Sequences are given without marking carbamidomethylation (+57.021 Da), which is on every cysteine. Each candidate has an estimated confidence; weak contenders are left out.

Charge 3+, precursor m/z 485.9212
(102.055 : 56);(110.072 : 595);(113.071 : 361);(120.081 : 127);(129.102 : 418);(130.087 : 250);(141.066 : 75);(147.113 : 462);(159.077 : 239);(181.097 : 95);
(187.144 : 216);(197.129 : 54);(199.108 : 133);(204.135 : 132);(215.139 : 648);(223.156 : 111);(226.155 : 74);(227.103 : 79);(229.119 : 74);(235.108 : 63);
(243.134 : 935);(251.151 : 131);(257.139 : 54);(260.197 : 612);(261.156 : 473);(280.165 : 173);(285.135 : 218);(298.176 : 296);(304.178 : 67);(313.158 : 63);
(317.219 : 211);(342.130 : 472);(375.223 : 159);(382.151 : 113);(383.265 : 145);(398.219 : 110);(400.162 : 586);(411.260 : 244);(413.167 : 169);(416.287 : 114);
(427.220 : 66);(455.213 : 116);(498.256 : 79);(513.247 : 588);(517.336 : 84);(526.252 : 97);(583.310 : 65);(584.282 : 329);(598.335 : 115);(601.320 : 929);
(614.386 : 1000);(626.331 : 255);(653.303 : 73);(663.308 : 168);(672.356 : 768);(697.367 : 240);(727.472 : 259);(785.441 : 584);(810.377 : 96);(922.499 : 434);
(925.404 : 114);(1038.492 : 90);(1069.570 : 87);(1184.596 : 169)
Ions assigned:
147.113: y1 +K
260.197: y2 +L
375.223: y3 +D
601.320: y5 +PE
672.356: y6 +A
785.441: y7 +L
922.499: y8 +H
1069.570: y9 +F
1184.596: y10 +D
159.077: b2 +GT
129.102: y1-18
130.087: y1-17
583.310: y5-18
141.066: b2-18
653.303: b6-18
342.130: int PED
398.219: int FHL
400.162: int DFH
413.167: int APED
455.213: int PEDL
513.247: int IDFH
102.055: E immonium
110.072: H immonium
120.081: F immonium
Peptide call: GTIDFHLAPEDLK (secure, 99%)
PTMs: none | Molecular formula: C66H102N16O21 | Calculated mass: 1454.7405 Da | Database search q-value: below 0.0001 | Neutral mass: 1454.742 Da | Order not fixed by the main ion series: G1-T2, P9-E10
Likely co-fragmented peptide: LEIPTVIGK [z=2] - y2 204.135, b2 243.134, y3 317.219, y4 416.287, y5 517.336, y6 614.386, y7 727.472

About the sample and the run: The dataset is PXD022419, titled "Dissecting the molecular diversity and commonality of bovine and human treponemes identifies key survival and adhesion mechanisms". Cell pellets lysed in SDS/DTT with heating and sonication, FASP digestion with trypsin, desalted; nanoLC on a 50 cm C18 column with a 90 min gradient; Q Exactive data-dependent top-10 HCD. Recorded for this sample: organism: Treponema phagedenis; material: cell pellet. Proteins were subjected to digestion with trypsin. Acquired on Q Exactive.